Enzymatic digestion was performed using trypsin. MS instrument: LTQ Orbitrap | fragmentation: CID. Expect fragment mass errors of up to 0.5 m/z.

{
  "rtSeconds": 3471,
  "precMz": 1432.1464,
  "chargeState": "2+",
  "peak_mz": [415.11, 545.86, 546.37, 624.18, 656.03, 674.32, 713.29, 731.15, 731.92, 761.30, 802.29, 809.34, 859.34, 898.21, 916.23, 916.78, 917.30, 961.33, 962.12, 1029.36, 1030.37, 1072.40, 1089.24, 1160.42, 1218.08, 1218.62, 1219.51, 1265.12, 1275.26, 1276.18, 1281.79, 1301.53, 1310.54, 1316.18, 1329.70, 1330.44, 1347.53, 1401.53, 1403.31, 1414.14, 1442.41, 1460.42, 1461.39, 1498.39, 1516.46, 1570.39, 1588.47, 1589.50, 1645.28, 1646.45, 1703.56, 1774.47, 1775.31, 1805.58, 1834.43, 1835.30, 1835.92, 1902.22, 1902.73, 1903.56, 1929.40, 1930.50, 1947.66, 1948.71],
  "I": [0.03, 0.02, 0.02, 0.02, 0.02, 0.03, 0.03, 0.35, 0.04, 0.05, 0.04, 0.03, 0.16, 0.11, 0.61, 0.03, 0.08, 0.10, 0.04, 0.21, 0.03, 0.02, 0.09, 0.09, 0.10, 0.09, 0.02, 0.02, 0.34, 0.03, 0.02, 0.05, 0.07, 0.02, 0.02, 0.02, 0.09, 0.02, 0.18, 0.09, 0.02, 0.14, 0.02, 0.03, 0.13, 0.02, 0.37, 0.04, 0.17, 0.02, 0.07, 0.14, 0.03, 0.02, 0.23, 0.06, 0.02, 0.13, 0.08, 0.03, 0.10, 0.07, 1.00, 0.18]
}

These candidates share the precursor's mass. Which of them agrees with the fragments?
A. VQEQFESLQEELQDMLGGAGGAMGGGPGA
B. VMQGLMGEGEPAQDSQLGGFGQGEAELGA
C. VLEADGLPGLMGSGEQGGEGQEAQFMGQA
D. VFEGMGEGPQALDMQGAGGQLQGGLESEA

Answer: A

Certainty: 99%
Peak annotations:
y6: 415.11
y7: 545.86
y10: 731.15
y11: 802.29
y12: 859.34
y13: 916.23
y14: 1029.36
y15: 1160.42
y16: 1275.26
y17: 1403.31
y18: 1516.46
y19: 1645.28
y20: 1774.47
y21: 1902.73
b6: 761.30
b8: 961.33
b9: 1089.24
b10: 1218.08
b11: 1347.53
b12: 1460.42
b13: 1588.47
b14: 1703.56
b15: 1834.43
b16: 1947.66
y9-H2O: 656.03
y13-H2O: 898.21
y18-H2O: 1498.39
b9-NH3: 1072.40
b11-NH3: 1330.44
b12-H2O: 1442.41
b13-H2O: 1570.39
y14 iso1: 1030.37
y16 iso1: 1276.18
b12 iso1: 1461.39
b13 iso1: 1589.50
y19 iso1: 1646.45
y20 iso1: 1775.31
b15 iso1: 1835.30
y21 iso1: 1903.56
b16 iso1: 1948.71